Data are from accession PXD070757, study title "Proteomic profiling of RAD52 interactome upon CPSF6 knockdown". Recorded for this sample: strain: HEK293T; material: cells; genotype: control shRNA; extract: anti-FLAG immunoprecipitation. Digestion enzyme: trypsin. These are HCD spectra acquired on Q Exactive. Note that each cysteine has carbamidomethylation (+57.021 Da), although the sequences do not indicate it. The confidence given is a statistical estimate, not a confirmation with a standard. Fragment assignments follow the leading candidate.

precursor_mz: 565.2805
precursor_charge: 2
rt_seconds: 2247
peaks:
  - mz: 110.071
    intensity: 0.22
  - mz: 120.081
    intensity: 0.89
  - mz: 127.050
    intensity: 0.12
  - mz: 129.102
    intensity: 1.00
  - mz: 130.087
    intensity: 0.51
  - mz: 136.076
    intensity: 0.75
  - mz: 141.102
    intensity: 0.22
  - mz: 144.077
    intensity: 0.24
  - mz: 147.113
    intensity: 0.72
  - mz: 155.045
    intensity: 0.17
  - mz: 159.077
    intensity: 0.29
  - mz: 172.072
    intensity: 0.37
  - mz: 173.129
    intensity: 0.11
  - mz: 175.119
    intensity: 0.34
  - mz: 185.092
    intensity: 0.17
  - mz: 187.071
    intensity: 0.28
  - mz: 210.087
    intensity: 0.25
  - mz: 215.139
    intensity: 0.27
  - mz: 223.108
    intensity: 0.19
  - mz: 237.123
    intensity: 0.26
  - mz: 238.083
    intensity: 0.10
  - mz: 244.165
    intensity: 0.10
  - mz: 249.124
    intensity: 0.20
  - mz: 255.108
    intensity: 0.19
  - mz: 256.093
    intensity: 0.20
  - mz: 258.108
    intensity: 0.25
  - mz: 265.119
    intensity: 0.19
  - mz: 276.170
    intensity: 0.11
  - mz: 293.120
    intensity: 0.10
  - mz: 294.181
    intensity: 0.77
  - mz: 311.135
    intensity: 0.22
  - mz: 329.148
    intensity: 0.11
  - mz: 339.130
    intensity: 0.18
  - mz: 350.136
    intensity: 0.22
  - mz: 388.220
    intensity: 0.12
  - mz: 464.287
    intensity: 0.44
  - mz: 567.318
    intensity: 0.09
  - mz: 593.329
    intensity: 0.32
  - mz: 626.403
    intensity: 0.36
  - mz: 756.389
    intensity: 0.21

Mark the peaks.
147.113: y1 +K; 294.181: y2 +F; 464.287: y4 +GI; 593.329: y5 +E; 756.389: y6 +Y; 172.072: b2 +NG; 129.102: y1-H2O; 130.087: y1-NH3; 276.170: y2-H2O; 155.045: b2-NH3; 255.108: b3-H2O; 256.093: b3-NH3; 144.077: a2; 159.077: GT internal; 187.071: EG internal; 237.123: TY-CO internal; 265.119: TY internal; 350.136: YEG internal; 120.081: immonium F; 136.076: immonium Y

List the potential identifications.
NGTTYEGIFK
Chance of being right: 99%

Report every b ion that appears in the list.
b2.

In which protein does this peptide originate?
Ataxin-2-like protein (ATXN2L, Q8WWM7), residues 141 to 150.

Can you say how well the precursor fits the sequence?
The computed m/z is 565.2798; the error is therefore +1.2 ppm.